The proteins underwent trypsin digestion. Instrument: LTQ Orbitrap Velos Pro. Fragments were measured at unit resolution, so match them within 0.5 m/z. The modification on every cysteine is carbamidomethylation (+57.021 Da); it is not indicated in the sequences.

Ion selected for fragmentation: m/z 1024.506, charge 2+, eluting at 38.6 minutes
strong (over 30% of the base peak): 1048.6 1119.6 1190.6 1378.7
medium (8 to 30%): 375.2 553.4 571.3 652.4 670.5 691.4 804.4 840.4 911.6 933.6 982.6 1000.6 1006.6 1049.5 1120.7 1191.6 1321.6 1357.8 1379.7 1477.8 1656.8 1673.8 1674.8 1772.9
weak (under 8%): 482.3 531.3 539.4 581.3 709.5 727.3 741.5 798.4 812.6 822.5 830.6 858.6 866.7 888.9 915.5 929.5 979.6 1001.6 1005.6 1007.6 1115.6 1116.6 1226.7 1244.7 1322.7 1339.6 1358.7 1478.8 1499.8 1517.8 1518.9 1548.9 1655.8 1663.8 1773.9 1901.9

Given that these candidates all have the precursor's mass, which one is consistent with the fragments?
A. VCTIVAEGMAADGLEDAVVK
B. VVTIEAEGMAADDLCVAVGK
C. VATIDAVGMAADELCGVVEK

Option C: VATIDAVGMAADELCGVVEK. Matched b and y fragment ions: 4 for A, 3 for B and 27 for C.

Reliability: 0.99
Matched peaks:
y3	375.2
y5	531.3
y6	691.4
y7	804.4
y8	933.6
y9	1048.6
y10	1119.6
y11	1190.6
y12	1321.6
y13	1378.7
y14	1477.8
y15	1548.9
y16	1663.8
y17^2+	888.9
b6	571.3
b7	670.5
b8	727.3
b9	858.6
b10	929.5
b11	1000.6
b12	1115.6
b13	1244.7
b14	1357.8
b15	1517.8
b17	1673.8
b18	1772.9
b19	1901.9
y8-H2O	915.5
b5-H2O	482.3
b6-H2O	553.4
b7-H2O	652.4
b8-H2O	709.5
b9-H2O	840.4
b10-H2O	911.6
b11-H2O	982.6
b13-H2O	1226.7
b14-H2O	1339.6
b15-H2O	1499.8
b17-H2O	1655.8
a9	830.6
b11 isotope	1001.6
y9 isotope	1049.5
b12 isotope	1116.6
y10 isotope	1120.7
y11 isotope	1191.6
y12 isotope	1322.7
b14 isotope	1358.7
y13 isotope	1379.7
y14 isotope	1478.8
b15 isotope	1518.9
b17-H2O isotope	1656.8
b17 isotope	1674.8
b18 isotope	1773.9